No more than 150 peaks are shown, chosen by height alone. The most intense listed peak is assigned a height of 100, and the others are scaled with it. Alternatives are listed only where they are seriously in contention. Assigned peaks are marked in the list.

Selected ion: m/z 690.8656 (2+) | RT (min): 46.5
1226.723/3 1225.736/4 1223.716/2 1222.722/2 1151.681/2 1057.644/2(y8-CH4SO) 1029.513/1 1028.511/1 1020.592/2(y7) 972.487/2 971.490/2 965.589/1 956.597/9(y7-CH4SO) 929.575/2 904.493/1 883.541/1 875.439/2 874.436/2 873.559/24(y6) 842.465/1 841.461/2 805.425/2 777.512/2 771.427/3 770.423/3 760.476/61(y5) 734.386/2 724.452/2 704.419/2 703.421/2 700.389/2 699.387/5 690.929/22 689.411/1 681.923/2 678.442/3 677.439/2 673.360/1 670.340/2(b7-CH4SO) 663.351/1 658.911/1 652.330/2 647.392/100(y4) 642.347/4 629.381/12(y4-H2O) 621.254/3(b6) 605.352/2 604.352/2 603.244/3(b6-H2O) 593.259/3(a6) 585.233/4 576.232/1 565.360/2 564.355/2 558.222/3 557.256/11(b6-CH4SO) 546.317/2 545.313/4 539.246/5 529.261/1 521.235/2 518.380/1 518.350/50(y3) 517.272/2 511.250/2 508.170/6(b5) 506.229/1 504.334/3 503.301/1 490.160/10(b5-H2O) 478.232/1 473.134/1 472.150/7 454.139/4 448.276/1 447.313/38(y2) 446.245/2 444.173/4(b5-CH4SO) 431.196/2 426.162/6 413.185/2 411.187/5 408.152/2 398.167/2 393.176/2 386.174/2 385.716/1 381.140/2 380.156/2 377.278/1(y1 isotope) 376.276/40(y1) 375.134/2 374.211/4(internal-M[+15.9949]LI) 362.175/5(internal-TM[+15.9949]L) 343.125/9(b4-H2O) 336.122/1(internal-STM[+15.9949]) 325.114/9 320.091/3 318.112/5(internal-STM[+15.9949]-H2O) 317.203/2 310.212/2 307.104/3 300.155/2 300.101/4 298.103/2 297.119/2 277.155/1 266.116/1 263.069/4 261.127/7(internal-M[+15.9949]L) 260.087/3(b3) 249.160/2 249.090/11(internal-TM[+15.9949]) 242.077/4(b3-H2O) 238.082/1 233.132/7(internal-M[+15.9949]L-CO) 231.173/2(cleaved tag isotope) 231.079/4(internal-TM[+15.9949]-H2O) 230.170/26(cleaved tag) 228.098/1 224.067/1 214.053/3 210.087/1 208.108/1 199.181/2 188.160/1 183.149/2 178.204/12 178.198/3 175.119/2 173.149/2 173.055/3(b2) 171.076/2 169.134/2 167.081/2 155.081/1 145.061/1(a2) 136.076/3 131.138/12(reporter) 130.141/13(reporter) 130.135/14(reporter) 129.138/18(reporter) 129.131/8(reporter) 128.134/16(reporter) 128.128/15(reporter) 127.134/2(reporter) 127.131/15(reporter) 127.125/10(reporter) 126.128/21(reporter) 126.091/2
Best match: DGSTM[+15.9949]LIEAAK[+229.1629]
Assignment confidence: 99%
PTMs: oxidation on M5 and a TMT 6/10/11-plex tag on K11
Chemical formula: C55[13C]4H102N13[15N]O21S
Theoretical neutral mass: 1379.7169 Da
Precursor error: -0.2 ppm
Share of listed intensity explained: 70%
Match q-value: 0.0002
Neutral mass: 1379.717 Da
Residues the ladder does not order: D1-G2

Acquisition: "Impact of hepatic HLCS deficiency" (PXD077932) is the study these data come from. In terms of species, the sample is from Mus musculus. Sample details: run type: fraction series; material: liver; genotype: Hlcs floxed; time: 24 h fasted; tmt mix: eGFP-injected control and iCre-injected Hlcs liver knockout; fraction: 9. Cleaved with trypsin. MS2 spectra: HCD, acquired on Orbitrap Fusion Lumos.